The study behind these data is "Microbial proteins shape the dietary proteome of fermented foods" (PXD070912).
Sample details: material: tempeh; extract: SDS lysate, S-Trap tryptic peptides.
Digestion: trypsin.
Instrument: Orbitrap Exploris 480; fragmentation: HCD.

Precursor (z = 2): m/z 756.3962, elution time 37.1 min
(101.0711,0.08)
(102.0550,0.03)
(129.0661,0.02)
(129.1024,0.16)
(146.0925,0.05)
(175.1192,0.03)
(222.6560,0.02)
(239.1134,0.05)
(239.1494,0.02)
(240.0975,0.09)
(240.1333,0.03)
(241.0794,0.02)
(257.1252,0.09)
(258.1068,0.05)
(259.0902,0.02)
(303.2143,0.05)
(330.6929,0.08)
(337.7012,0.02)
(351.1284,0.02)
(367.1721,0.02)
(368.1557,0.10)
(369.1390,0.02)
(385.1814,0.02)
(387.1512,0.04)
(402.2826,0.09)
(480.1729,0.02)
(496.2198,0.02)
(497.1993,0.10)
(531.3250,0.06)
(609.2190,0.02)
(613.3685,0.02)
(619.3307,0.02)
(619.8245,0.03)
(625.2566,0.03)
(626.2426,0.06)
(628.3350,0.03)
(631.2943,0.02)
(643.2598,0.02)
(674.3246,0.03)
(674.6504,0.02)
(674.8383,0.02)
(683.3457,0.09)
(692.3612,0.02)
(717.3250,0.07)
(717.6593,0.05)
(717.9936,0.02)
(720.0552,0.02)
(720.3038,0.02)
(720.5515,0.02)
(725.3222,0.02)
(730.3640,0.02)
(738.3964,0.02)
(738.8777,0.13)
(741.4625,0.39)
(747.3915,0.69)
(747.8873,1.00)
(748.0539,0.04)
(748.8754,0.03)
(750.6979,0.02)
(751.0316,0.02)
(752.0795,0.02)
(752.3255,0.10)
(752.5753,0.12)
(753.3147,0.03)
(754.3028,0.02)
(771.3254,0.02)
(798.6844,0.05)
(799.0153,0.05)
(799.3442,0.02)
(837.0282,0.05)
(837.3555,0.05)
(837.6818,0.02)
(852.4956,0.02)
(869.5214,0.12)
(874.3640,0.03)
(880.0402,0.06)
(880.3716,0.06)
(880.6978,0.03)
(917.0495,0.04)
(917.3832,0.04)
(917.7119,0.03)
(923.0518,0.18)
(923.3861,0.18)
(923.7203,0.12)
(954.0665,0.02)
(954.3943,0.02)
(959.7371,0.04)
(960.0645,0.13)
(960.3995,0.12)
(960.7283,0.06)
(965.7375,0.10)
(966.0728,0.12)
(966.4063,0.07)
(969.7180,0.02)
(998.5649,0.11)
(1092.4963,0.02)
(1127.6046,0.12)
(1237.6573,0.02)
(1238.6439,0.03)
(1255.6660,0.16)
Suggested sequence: QQQEEQPLEVRK (near certain, 99%)
Modified residues: none | Molecular formula: C63H106N20O23 | Calculated mass: 1510.7740 Da | Precursor error: +2.6 ppm | Share of listed intensity explained: 58% | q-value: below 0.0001
Assigned peaks: prec-NH3^2+ at 747.8873, prec-H2O^2+ at 747.3915, y6 at 741.4625, y1-H2O at 129.1024, y10 at 1255.6660, y7 at 869.5214, y9 at 1127.6046, y8 at 998.5649, b3-NH3 at 368.1557, b4-NH3 at 497.1993, b2-NH3 at 240.0975, b2 at 257.1252, b11^2+ at 683.3457, y3 at 402.2826, a1 at 101.0711, b5-NH3 at 626.2426, y4 at 531.3250, y2 at 303.2143, int QE at 258.1068, b2-H2O at 239.1134, int QEE at 387.1512, y10-NH3^2+ at 619.8245, y10^2+ at 628.3350, b6-H2O at 753.3147, y10-NH3 at 1238.6439, immonium E at 102.0550, b5-H2O at 625.2566, b6-NH3 at 754.3028, y10-H2O^2+ at 619.3307, int QEE-H2O at 369.1390, b3-H2O at 367.1721, b4-H2O at 496.2198, b3 at 385.1814, b6 at 771.3254, y7-NH3 at 852.4956, y11^2+ at 692.3612, int EE at 259.0902, b9-H2O at 1092.4963, y10-H2O at 1237.6573